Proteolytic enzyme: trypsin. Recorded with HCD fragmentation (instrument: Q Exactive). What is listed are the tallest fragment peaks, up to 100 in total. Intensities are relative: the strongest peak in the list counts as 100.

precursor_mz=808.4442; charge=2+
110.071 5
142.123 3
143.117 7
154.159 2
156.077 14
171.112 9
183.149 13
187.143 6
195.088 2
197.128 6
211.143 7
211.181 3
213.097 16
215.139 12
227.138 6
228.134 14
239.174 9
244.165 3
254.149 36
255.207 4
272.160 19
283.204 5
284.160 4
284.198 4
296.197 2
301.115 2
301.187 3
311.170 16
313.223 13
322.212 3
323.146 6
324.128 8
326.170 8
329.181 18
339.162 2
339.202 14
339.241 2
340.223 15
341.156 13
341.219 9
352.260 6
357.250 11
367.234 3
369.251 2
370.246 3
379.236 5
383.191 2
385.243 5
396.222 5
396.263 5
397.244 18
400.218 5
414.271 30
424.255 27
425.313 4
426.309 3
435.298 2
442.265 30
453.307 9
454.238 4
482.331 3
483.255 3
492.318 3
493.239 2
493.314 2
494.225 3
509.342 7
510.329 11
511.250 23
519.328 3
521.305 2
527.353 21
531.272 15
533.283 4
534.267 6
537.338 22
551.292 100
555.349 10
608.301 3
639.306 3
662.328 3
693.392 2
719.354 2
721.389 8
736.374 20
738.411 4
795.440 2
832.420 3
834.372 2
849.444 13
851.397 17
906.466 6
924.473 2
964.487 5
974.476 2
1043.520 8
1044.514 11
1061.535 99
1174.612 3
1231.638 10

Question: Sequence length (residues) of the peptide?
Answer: A total of 16 residues.

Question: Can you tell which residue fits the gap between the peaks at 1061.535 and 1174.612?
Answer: Gap 113.077: leucine or isoleucine (L/I), residue mass 113.084.

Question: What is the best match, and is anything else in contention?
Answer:
1. LTGLGLPIDGQPLQGH (prob. 0.99)

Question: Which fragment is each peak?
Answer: {"y5": 551.29, "y10": 1061.54, "b3-H2O": 254.15, "b5": 442.27, "a5": 414.27, "b5-H2O": 424.26, "internal PIDGQ": 511.25, "b6-H2O": 537.34, "a6": 527.35, "y7": 736.37, "b3": 272.16, "internal TGLG": 329.18, "y8": 851.40, "y2": 213.10, "y10 2+": 531.27, "internal GLG": 228.13, "y1": 156.08, "internal QPL": 339.20, "internal LP-CO": 183.15, "y3": 341.16, "b2": 215.14, "y10-NH3": 1044.51, "a4": 357.25, "y12": 1231.64, "b6": 555.35, "internal GLGL": 341.22, "internal GL": 171.11, "y3-NH3": 324.13, "internal PID": 326.17, "y10-H2O": 1043.52, "internal GL-CO": 143.12, "internal LP": 211.14, "y5-NH3": 534.27, "a2": 187.14, "b2-H2O": 197.13, "y3-H2O": 323.15, "y9": 964.49, "imm H": 110.07, "internal GQPL": 396.22, "b4": 385.24, "internal LGL": 284.20, "y4": 454.24, "y6-NH3": 662.33, "internal PIDGQP": 608.30, "a3": 244.17, "y11": 1174.61, "b4-H2O": 367.23, "internal PIDG": 383.19, "y2-H2O": 195.09, "internal DGQ": 301.12, "y8-NH3": 834.37}

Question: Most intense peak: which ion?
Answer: Ion y5 is the peak at m/z 551.292: the last 5 residues (PLQGH), charge 1+.

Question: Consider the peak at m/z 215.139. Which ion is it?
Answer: m/z: 215.139 | Ion: b2 | Description: the first 2 residues (LT), charge 1+

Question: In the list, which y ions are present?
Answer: y1, y2, y3, y4, y5, y7, y8, y9, y10, y11 and y12.

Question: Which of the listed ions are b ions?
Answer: b2, b3, b4, b5 and b6.